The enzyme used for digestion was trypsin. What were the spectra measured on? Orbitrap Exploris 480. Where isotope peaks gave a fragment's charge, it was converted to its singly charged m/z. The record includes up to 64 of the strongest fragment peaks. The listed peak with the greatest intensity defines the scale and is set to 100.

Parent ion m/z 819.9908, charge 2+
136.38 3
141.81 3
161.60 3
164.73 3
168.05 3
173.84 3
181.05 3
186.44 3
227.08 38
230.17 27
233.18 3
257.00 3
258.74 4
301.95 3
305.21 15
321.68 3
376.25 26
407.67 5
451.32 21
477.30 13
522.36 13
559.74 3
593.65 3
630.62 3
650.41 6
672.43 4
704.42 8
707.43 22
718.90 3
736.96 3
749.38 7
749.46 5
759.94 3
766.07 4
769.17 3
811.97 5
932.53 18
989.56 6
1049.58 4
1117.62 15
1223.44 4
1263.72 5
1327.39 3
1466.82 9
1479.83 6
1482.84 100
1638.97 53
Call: [+304.2071]-ATLNDLGQAK[+304.2071]
Conf.: 99%
PTMs: a TMTpro tag on the N-terminus and a TMTpro tag on K10
Molecular formula: C59[13C]14H125N15[15N]4O22
Calculated monoisotopic mass: 1637.9598 Da
Share of listed intensity explained: 44%
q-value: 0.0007
Residues the ladder does not order: D5-L6
Ion assignments: 451.32 y1; 522.36 y2; 650.41 y3; 707.43 y4; 1049.58 y7; 1263.72 y9; 376.25 b1; 477.30 b2; 704.42 b4; 932.53 b6; 989.56 b7; 1117.62 b8; 1638.97 precursor; 305.21 intact tag